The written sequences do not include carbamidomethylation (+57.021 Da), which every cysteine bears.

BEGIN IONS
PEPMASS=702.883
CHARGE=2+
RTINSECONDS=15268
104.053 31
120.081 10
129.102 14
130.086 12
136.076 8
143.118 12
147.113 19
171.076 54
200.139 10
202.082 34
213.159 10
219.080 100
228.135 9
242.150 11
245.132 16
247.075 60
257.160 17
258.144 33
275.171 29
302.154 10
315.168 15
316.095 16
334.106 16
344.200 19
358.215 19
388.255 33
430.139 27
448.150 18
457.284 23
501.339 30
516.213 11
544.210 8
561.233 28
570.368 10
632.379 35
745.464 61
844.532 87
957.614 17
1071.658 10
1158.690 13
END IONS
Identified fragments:
- 147.113: y1 +K
- 275.171: y2 +Q
- 388.255: y3 +I
- 501.339: y4 +L
- 632.379: y5 +M
- 745.464: y6 +L
- 844.532: y7 +V
- 957.614: y8 +I
- 1071.658: y9 +N
- 1158.690: y10 +S
- 247.075: b2 +DM
- 334.106: b3 +S
- 448.150: b4 +N
- 561.233: b5 +I
- 129.102: y1-H2O
- 130.086: y1-NH3
- 257.160: y2-H2O
- 258.144: y2-NH3
- 316.095: b3-H2O
- 430.139: b4-H2O
- 544.210: b5-NH3
- 219.080: a2
- 200.139: int NI-CO
- 202.082: int SN
- 213.159: int IV
- 228.135: int NI
- 242.150: int IQ
- 245.132: int LM
- 315.168: int SNI
- 344.200: int VLM
- 358.215: int LML
- 457.284: int IVLM
- 104.053: Imm-M
Top hit: DMSNIVLMLIQK
Assignment confidence: almost certain, 99%
Modified residues: none
Elemental formula: C61H109N15O18S2
Matched intensity: 88%
Backbone bonds with an ion: 10 of 11
Taxon: Homo sapiens
Neutral mass: 1403.751 Da
Order not shown by the fragments: D1-M2

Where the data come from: The analysed material came from Homo sapiens. Experimental condition: material: ejaculated spermatozoa. Note that fragmentation was by HCD.